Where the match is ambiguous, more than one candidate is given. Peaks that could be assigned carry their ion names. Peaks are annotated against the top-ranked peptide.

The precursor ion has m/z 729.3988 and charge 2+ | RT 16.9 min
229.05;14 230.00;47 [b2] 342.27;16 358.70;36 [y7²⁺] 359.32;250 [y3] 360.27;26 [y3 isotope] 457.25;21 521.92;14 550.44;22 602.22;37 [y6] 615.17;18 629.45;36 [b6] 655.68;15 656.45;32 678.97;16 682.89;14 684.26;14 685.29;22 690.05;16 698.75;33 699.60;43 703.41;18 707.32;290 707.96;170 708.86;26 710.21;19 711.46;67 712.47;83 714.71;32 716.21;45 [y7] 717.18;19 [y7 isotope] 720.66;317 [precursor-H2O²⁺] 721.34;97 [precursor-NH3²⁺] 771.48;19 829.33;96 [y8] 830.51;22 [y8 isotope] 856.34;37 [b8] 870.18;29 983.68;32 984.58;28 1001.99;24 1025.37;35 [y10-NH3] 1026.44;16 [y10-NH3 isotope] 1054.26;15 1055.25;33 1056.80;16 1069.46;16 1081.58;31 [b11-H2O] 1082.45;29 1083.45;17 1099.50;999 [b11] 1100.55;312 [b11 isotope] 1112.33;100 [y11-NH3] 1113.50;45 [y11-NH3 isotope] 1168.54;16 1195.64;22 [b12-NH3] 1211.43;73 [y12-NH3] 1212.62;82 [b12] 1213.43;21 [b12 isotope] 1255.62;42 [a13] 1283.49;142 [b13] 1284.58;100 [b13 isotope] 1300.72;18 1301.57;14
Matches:
  TQVSGRLNGADIAR (confidence 99%)
Modified residues: none
Formula: C59H104N22O21
Share of listed intensity explained: 70%
Protein match: Small ribosomal subunit protein uS3 (rpsC, A0A2T5IP89)
Residues: 150-163
Species: Trichococcus patagoniensis

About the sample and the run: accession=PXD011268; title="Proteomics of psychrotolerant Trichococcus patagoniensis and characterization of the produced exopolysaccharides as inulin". The sample was obtained from Trichococcus patagoniensis. Sample conditions: strain: DSM 18806T; material: cells; treatment: growth at 0 °C; extract: French press lysate, in-gel tryptic digest; fraction: gel slice d. The sample was digested using trypsin. The mass spectrometer used was LTQ Orbitrap, with CID as the fragmentation method. Fragments were measured at unit resolution, so match them within 0.5 m/z.